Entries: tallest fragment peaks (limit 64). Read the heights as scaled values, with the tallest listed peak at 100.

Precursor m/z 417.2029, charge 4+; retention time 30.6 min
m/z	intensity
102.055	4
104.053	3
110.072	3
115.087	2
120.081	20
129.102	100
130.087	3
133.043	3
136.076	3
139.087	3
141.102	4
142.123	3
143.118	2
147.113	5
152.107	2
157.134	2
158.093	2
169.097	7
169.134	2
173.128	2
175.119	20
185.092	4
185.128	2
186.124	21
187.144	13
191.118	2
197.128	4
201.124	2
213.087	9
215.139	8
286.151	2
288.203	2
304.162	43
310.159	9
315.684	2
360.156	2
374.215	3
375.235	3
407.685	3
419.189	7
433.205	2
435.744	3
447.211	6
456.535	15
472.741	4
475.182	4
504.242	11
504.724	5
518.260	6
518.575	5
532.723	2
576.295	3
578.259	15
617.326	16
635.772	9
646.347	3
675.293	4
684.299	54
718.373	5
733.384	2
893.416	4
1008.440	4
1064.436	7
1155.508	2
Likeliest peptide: LGKPDFDC[Carbamidomethyl]SKVDER
Est. probability: 99%
Theoretical neutral mass: 1664.7828 Da
Organism: Homo sapiens
Observed mass: 1664.782 Da
Order not fixed by the main ion series: L1-K3
What each peak is:
102.055 → imm(E)
120.081 → imm(F)
133.043 → imm(C(cam))
141.102 → b(3)-H2O^2
143.118 → a(2)
158.093 → y(1)-NH3
175.119 → y(1)
185.092 → PD-CO internal
186.124 → GK internal
213.087 → PD internal
286.151 → y(2)-H2O
304.162 → y(2)
360.156 → PDF internal
419.189 → y(3)
447.211 → y(7)^2
456.535 → y(11)^3
475.182 → PDFD internal
504.724 → y(8)^2
518.260 → y(4)
578.259 → y(9)^2
635.772 → y(10)^2
646.347 → y(5)
675.293 → y(11)-H2O^2
684.299 → y(11)^2
733.384 → y(6)
893.416 → y(7)
1008.440 → y(8)
1155.508 → y(9)

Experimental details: Organism(s): Homo sapiens. Sample conditions: strain: K562; material: cytoplasmic fraction; extract: total protein; method: nanoLC-MS/MS Q Exactive Plus, data-dependent. The proteins had been digested by trypsin. The spectra were recorded with HCD fragmentation.